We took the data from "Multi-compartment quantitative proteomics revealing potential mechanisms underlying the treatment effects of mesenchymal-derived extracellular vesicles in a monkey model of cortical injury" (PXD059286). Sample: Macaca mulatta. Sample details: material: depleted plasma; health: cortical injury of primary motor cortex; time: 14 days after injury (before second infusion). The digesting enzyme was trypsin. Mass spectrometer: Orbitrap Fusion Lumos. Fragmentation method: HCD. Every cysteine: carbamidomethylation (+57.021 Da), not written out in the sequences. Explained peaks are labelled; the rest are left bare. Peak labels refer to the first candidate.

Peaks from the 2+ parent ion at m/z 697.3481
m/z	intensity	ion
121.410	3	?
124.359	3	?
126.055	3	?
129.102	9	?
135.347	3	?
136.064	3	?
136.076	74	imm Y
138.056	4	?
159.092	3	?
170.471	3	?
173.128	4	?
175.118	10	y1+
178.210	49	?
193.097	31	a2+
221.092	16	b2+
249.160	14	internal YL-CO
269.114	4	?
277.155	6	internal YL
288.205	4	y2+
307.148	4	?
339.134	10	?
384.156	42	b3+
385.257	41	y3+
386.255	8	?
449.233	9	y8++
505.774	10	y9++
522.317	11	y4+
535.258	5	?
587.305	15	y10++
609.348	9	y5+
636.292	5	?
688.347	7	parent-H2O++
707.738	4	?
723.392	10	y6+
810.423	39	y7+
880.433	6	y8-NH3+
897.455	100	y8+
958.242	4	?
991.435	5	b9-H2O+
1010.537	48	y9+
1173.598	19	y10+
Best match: GYYLSSNSHPLR
P(correct): 99%
PTMs: none
Formula: C62H92N18O19
Monoisotopic mass: 1392.6786 Da
Bond coverage: 10 of 11
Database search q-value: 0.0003
Residues the ladder does not order: G1-Y2